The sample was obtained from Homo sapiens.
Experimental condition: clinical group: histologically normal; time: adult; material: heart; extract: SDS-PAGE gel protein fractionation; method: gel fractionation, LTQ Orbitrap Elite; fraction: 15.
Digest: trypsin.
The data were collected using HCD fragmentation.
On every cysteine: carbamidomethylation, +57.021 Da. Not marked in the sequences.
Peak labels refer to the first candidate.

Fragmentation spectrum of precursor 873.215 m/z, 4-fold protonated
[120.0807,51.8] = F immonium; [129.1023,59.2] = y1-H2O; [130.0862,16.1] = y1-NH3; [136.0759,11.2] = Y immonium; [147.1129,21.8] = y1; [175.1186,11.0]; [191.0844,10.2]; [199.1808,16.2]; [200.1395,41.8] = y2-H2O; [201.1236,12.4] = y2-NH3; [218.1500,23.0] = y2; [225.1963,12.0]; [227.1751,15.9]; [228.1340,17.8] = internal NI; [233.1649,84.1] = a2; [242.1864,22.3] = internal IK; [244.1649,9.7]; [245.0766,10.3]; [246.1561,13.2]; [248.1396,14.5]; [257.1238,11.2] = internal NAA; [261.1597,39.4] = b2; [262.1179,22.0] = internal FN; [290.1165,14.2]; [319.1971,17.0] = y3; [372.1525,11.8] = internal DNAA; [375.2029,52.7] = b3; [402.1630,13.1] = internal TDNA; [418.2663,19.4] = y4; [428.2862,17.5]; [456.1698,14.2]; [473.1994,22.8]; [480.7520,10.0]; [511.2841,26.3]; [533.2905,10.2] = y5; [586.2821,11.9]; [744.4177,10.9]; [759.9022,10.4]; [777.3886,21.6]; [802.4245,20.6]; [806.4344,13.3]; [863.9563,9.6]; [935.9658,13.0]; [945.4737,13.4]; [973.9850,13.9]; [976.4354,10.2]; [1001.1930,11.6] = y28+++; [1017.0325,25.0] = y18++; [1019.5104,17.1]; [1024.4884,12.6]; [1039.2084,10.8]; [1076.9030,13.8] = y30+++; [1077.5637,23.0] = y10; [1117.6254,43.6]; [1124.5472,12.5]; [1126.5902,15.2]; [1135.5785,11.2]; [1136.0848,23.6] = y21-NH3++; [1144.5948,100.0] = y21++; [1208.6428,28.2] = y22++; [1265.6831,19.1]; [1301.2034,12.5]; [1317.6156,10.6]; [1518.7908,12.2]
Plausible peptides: {"IFNITDNAAIKPGTPLYAAHFRPGQYVDVTAK isolated at M+1": "90%"}
Mods: none
Chemical formula: C161H246N42O45
Protein: Large ribosomal subunit protein uL3m (MRPL3, P09001)
Location: 178-209
Precursor neutral mass: 3488.831 Da (M+1 peak)